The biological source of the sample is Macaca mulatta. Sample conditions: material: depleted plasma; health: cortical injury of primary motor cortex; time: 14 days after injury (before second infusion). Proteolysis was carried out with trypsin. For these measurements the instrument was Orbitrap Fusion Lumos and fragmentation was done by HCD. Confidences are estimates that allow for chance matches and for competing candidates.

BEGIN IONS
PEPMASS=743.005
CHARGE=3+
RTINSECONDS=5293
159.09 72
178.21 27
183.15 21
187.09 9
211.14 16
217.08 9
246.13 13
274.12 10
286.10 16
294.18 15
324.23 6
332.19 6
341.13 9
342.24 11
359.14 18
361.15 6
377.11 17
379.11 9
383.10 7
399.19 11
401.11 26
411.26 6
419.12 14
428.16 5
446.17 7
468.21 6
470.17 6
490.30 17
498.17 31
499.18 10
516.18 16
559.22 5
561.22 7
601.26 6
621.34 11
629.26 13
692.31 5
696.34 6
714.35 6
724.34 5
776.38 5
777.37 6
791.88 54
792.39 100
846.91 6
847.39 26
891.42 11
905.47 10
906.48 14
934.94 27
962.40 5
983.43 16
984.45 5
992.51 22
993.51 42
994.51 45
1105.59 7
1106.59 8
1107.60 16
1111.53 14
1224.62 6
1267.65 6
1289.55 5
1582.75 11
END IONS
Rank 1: N[+0.9840]GWSAQPTC[+57.0215]IKSC[+57.0215]DMPVFK - strong
Mods: deamidation on N1, carbamidomethylation on C9 and carbamidomethylation on C13 | Monoisotopic mass: 2225.9908 Da | Share of listed intensity explained: 33% | Bond coverage: 9 of 18 | Stretches of unproven order: N1-W3, A5-Q6, P7-C9, S12-D14, P16-V17, F18-K19
Fragment assignments:
159.09 → W immonium
294.18 → y2
341.13 → b3-H2O
359.14 → b3
428.16 → b4-H2O
446.17 → b4
490.30 → y4
621.34 → y5
791.88 → y13²⁺
846.91 → y14-H2O²⁺
847.39 → y14-NH3²⁺
891.42 → y15²⁺
934.94 → y16²⁺
983.43 → y8
1111.53 → y9
1224.62 → y10
1582.75 → y13